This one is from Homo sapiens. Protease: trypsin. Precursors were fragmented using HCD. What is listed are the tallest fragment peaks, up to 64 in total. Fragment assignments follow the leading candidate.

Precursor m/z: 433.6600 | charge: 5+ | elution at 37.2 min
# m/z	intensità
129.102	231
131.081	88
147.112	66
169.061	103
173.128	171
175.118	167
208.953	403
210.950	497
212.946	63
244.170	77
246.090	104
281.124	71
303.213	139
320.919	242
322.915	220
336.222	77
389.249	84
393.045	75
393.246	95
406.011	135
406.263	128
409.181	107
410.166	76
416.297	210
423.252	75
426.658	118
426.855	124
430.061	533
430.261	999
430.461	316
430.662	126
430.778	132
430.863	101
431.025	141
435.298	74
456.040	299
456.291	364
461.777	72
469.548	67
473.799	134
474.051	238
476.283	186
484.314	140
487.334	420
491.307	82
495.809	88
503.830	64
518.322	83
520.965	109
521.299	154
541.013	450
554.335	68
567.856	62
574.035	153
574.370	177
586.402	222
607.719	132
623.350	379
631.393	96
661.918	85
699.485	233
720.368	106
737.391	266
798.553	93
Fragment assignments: 175.118 (y1 +R) | 303.213 (y2 +K) | 416.297 (y3 +L) | 487.334 (y4 +A) | 244.170 (y4++) | 586.402 (y5 +V) | 699.485 (y6 +L) | 798.553 (y7 +V) | 435.298 (y8++ +A) | 503.830 (y9++ +H) | 336.222 (y9+++) | 661.918 (y12++ +SKT) | 484.314 (y13+++ +K) | 541.013 (y15+++ +GL) | 574.035 (y16+++ +V) | 607.719 (y17+++ +T) | 631.393 (y18+++ +A) | 169.061 (b2-NH3) | 430.061 (precursor-H2O^5) | 430.261 (precursor-NH3^5) | 430.461 (precursor-NH3^5 M+1) | 430.662 (precursor-NH3^5 M+2) | 430.863 (precursor-NH3^5 M+3) | 574.370 (y16+++ M+1)
Assignment: QGSATVGLKSKTHAVLVALKR - high
Modifications: none; Formula: C95H170N30O27; Calculated monoisotopic mass: 2163.2852 Da; Share of listed intensity explained: 46%; Organism: Homo sapiens; Order taken from the database: Q1-S3, G7-L8, S10-T12